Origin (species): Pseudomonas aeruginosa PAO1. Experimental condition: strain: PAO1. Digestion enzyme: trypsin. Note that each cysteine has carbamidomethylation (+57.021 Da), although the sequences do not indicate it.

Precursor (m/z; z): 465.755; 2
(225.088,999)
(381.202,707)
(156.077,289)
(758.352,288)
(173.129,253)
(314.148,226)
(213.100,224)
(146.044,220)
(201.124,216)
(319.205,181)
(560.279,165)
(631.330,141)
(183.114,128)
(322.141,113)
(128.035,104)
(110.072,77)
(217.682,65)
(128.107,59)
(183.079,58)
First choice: VTVAFVTGH, probability 0.99
Mods: none
Calculated mass: 929.4971 Da
Share of listed intensity explained: 38%
Bonds covered: 6 of 8
Taxon: Pseudomonas aeruginosa
Precursor neutral mass: 929.495 Da
Specificity: one end was not made by the enzyme
Ions assigned: imm. H 110.072; y1 156.077; a2 173.129; b2-H2O 183.114; b2 201.124; y2 213.100; y3 314.148; y5 560.279; y6 631.330